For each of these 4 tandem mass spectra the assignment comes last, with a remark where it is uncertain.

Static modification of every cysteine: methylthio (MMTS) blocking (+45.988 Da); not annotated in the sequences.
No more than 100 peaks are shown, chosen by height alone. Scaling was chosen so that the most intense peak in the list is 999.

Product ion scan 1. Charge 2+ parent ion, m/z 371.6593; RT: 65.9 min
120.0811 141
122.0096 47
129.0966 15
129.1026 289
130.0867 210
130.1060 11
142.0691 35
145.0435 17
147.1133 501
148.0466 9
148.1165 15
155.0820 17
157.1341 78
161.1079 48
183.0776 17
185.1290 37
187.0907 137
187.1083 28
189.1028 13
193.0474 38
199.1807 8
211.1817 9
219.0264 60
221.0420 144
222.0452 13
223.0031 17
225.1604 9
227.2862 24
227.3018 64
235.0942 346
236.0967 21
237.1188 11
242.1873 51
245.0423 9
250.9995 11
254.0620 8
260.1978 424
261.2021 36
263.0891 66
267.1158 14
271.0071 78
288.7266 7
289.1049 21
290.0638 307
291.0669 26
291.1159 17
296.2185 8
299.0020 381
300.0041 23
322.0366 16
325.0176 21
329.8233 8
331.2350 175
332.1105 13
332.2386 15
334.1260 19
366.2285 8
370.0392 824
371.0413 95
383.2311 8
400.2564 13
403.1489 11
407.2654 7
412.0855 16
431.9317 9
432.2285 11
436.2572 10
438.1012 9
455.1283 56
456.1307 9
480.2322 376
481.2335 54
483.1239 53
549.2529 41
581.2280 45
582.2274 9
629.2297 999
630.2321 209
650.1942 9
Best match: no confident match
Neutral mass: 741.304 Da

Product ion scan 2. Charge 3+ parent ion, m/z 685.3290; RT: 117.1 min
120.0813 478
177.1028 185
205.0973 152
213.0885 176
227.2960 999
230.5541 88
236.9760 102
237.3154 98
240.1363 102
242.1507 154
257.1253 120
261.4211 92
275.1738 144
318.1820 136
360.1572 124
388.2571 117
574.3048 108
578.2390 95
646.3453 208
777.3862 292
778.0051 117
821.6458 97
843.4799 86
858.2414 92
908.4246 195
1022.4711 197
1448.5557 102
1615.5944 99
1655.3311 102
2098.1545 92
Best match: unknown
Neutral mass: 2052.965 Da

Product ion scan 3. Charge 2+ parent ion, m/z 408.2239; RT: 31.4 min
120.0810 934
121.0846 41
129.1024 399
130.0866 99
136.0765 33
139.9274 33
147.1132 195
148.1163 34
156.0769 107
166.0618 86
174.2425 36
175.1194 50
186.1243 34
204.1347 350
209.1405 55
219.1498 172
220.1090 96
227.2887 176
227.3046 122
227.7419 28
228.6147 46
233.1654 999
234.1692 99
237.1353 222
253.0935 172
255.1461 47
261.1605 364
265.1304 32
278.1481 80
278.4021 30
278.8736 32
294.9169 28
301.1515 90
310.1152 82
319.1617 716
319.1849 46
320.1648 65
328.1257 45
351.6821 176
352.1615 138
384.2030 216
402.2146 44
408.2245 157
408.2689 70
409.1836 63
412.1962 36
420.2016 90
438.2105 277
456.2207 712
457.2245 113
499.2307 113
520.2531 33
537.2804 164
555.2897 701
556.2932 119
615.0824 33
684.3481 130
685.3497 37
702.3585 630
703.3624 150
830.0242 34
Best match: none found
Neutral mass: 814.433 Da

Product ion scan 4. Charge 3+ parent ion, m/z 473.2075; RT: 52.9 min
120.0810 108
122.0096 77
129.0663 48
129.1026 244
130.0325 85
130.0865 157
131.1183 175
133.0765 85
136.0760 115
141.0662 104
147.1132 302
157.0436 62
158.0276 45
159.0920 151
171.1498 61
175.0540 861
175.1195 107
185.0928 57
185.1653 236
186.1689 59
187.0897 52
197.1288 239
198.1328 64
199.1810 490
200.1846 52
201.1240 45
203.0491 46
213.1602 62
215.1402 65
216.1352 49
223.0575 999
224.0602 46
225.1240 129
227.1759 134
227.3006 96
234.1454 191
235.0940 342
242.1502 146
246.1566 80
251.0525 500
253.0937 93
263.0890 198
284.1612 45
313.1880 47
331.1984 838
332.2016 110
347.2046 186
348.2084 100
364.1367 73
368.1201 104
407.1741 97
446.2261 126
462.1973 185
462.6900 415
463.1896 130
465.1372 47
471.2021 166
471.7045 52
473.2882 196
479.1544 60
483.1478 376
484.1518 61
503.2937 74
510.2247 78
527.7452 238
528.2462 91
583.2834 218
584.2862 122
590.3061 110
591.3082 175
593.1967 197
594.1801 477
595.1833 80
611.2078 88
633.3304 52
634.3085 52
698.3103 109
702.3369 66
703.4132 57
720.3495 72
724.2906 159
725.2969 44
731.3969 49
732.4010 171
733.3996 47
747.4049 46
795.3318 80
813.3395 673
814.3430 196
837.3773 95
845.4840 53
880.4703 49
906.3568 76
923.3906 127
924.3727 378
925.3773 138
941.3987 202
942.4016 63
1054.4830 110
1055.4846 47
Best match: unknown
Neutral mass: 1416.601 Da

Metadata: The specimen is from Arabidopsis thaliana. The sample: strain: Col-0; material: seedlings, 7-day-old; extract: streptavidin pull-down of biotinylated proteins, on-bead trypsin digest. The proteins underwent trypsin digestion. MS instrument: Orbitrap Exploris 480 | fragmentation: HCD.